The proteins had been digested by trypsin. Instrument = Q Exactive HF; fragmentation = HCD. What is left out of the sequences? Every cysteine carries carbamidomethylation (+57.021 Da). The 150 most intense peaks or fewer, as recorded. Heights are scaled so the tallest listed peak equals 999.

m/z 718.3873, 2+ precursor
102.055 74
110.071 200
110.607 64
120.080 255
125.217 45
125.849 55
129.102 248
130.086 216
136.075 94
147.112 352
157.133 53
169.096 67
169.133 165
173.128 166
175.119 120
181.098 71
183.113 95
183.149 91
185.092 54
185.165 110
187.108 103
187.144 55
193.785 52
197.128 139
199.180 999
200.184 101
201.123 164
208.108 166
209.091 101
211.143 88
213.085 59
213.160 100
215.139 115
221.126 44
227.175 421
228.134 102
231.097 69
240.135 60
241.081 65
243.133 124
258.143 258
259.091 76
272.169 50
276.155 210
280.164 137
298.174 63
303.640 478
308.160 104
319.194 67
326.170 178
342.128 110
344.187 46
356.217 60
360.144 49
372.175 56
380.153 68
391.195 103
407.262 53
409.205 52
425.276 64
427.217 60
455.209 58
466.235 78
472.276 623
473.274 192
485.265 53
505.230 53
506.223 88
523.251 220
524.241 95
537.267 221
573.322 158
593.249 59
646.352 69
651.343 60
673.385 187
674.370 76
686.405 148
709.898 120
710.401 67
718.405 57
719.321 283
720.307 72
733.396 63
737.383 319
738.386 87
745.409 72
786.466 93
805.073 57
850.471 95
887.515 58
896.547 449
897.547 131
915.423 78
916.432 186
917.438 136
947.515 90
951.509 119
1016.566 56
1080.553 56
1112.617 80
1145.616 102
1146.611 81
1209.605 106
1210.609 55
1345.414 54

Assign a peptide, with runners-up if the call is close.
LIEETISIAM[+15.9949]ATK
Confidence: confident

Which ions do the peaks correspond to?
ion	m/z
immonium E	102.055
y1-H2O	129.102
y1-NH3	130.086
y1	147.112
a2	199.180
a2 iso1	200.184
b2	227.175
y3	319.194
b3	356.217
IEE internal	372.175
y4	466.235
b4	485.265
y5	537.267
y7-CH4SO	673.385
y7	737.383
y7 iso1	738.386
y8-CH4SO	786.466
y8	850.471
y9-CH4SO	887.515
y9	951.509
y10	1080.553
y11	1209.605
y11 iso1	1210.609

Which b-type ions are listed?
b2, b3 and b4.

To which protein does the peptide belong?
Golgi SNAP receptor complex member 1 (GOSR1, O95249, Homo sapiens), residues 176 to 188.